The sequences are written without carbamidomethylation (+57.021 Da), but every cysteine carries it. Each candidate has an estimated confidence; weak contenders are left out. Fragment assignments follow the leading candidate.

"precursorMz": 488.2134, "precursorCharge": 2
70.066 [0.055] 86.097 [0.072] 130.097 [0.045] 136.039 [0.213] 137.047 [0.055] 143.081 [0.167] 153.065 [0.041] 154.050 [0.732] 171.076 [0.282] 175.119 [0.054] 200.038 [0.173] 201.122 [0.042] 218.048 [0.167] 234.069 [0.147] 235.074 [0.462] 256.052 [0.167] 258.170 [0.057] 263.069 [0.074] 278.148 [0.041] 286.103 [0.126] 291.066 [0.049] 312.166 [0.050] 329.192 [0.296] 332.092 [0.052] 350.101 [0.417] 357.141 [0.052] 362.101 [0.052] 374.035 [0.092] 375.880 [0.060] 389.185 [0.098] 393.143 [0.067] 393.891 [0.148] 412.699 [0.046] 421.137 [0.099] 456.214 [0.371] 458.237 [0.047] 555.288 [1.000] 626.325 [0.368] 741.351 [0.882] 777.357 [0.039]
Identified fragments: 70.066 imm P; 171.076 b2-CH4SO; 175.119 y1; 235.074 b2; 263.069 int M[Oxidation]D; 278.148 y5++; 286.103 b3-CH4SO; 312.166 y3-NH3; 329.192 y3; 332.092 b3-H2O; 350.101 b3; 357.141 b4-CH4SO; 393.143 a4; 421.137 b4; 456.214 prec-CH4SO++; 458.237 y4; 555.288 y5; 626.325 y6; 741.351 y7
Candidate: SM[Oxidation]DAPEGPR [99%]
Elemental formula: C38H62N12O16S
Monoisotopic mass: 974.4127 Da
Mass error: -0.5 ppm
Matched intensity: 64%
Cleavages seen: 6 of 8
Protein's organism: Mus musculus
Order taken from the database: S1-M2, G7-P8

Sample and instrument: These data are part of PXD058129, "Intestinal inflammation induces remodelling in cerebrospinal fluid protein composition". The specimen is from Mus musculus. CSF (20 µL) enriched with PreOmics ENRICH-iST kit, trypsin digestion, desalting; EASY-nLC 1000 C18 column, 100 min gradient, Q Exactive data-dependent acquisition, label-free. Sample conditions: material: cerebrospinal fluid; extract: ENRICH-iST bead enrichment. Proteolytic enzyme: trypsin. The measurements were made on Q Exactive.